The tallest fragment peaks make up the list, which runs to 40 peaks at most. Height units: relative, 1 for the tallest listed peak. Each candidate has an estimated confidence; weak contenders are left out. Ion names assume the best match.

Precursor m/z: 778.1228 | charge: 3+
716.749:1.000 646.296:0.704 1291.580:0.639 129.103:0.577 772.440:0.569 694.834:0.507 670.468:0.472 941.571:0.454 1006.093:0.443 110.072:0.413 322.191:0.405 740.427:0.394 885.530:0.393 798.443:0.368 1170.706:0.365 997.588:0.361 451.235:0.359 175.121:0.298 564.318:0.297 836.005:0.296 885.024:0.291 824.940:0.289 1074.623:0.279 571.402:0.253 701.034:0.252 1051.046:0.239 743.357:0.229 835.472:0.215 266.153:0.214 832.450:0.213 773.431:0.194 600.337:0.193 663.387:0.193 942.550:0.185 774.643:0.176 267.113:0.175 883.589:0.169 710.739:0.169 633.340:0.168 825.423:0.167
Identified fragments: 175.12 = y1+ +R | 571.40 = y5+ | 670.47 = y6+ +V | 883.59 = y8+ +NV | 1170.71 = y11+ +GTE | 885.02 = y16++ | 941.57 = y17++ +I | 1006.09 = y18++ +E | 1074.62 = y19++ +H | 716.75 = y19+++ | 740.43 = y20+++ +A | 322.19 = b3+ +IAH | 451.24 = b4+ +E | 564.32 = b5+ +I | 663.39 = b6+ +V | 997.59 = y18-NH3++ | 772.44 = p-NH3+++ | 267.11 = internal-HE | 110.07 = imm(H) | 885.53 = y16++ isotope
Interpretation: IAHEIVEKNKGTENVVLIGIR [almost certain]
Monoisotopic mass: 2331.3274 Da
Share of listed intensity explained: 56%
Bonds covered: 11 of 20
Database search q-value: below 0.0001
Species: Acididesulfobacillus acetoxydans
Precursor neutral mass: 2331.347 Da

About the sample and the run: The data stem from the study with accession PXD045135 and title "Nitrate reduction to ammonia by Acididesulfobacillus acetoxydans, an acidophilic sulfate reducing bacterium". Organism of origin: Acididesulfobacillus acetoxydans. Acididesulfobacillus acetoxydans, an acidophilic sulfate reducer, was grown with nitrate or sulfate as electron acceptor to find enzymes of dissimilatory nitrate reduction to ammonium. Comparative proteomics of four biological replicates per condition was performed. Recorded for this sample: strain: DSM 29876; material: cells; medium: anoxic basal medium with glycerol and yeast extract; time: mid-exponential phase; treatment: sulfate as electron acceptor (20 mM sulfate). enzyme=trypsin. Fragmentation by HCD; spectra measured on Orbitrap Exploris 480.